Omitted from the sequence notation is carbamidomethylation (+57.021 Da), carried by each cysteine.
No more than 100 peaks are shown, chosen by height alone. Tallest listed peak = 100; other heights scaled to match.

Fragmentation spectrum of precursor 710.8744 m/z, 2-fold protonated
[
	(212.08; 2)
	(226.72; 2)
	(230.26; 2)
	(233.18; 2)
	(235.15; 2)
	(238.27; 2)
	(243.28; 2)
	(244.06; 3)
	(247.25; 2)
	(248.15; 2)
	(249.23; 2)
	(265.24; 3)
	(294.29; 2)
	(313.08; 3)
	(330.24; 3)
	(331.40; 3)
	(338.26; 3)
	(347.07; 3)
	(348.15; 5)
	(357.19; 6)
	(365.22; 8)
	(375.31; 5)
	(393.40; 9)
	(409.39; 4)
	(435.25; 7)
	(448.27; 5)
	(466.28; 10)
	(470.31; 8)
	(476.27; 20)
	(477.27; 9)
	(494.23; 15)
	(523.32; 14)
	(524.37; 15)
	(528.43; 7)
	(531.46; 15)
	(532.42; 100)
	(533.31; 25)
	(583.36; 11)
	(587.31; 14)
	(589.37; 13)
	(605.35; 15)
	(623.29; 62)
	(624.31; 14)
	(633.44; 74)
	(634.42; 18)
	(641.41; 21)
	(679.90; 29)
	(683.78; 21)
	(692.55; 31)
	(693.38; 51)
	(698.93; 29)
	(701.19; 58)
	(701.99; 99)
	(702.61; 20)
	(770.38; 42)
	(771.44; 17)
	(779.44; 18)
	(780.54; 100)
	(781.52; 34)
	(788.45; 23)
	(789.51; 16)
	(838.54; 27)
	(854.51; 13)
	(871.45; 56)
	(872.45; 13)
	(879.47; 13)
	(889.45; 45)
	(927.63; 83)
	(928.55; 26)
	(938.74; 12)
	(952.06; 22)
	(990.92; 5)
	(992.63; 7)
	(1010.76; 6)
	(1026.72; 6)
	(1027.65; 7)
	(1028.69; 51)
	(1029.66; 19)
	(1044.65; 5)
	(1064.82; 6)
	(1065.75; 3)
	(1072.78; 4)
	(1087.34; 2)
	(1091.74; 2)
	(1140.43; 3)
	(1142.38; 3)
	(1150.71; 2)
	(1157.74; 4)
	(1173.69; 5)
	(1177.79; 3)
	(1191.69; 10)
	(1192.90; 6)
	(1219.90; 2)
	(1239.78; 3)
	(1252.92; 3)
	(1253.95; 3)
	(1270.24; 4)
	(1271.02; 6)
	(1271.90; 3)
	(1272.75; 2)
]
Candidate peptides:
1) GTAYTFFTPGNLK[+4.0251] (0.99)
PTMs: a SILAC label on K13 | Precursor mass error: +0.4 ppm | Bonds covered: 8 of 12 | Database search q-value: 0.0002 | Protein: Probable ATP-dependent RNA helicase DDX17 (DDX17, Q92841) | Position in protein: 516-528 | Protein's organism: Homo sapiens | Neutral mass: 1419.734 Da | Order taken from the database: G1-A3, G10-N11, L12-K13
Fragment assignments:
y4 435.25
y5 532.42
y6 633.44
y7 780.54
y8 927.63
y9 1028.69
y10 1191.69
b3 230.26
b4 393.40
b5 494.23
b6 641.41
b7 788.45
b8 889.45
b11 1157.74
y2-NH3 247.25
y10-H2O 1173.69
b3-H2O 212.08
b4-H2O 375.31
b5-H2O 476.27
b7-H2O 770.38
b8-H2O 871.45
a4 365.22
a5 466.28
parent-H2O^2+ 701.99
y5 13C 533.31
y6 13C 634.42
b7-H2O 13C 771.44
y7 13C 781.52
b8-H2O 13C 872.45
y8 13C 928.55
y9 13C 1029.66

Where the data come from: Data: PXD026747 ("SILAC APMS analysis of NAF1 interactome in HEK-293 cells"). Taxon: Homo sapiens. The sample: strain: Flp-In T-REx 293; material: cells; time: 3 h induction. Digestion of the proteins employed trypsin. Run on LTQ Orbitrap Elite. The fragment scans are low resolution (about ±0.5 m/z).